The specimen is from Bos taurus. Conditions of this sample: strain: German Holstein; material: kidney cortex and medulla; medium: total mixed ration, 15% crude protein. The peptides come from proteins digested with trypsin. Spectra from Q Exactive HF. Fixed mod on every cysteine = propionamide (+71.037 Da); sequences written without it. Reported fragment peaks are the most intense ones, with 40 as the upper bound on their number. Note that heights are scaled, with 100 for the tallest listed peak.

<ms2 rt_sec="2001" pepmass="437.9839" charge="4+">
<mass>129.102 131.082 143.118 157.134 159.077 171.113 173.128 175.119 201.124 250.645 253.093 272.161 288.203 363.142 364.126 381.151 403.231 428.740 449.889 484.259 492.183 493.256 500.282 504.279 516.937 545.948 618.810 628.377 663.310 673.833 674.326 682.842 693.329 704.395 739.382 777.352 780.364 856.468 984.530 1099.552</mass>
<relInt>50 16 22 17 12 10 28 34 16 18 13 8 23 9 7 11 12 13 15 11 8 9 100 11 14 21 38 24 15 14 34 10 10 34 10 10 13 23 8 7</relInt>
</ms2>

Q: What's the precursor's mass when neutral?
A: Evaluating 4 × (m/z − 1.00728) gives 1747.906 Da.

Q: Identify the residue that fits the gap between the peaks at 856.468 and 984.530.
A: Delta = 128.062; match: glutamine (Q) (residue mass 128.059).

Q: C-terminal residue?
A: R (arginine).

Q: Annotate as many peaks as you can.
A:
500.282 y4
618.810 y10^2
175.119 y1
674.326 y11-NH3^2
173.128 a2
628.377 y5
856.468 y7
545.948 y14^3
250.645 y4^2
201.124 b2
131.082 SA-CO internal
673.833 y11-H2O^2
516.937 y13^3
428.740 y7^2
253.093 HD internal
159.077 SA internal
403.231 y3
484.259 y8-NH3^2
381.151 QHD internal
682.842 y11^2
739.382 y12^2
493.256 y12^3
272.161 b3
984.530 y8
1099.552 y9

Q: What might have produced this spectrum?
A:
- LSAIQHDQPMKPLDR | 99%

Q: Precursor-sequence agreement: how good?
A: Using the theoretical m/z of 437.9833, one obtains an error of +1.5 ppm.

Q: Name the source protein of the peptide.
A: UDP-glucuronosyltransferase (LOC100140261, A0A3Q1M7T0), residues 448 to 462; the same sequence is also encoded elsewhere (other genes: 2).

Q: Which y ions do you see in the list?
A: y1, y3, y4, y5, y7, y8, y9, y10, y11, y12, y13 and y14.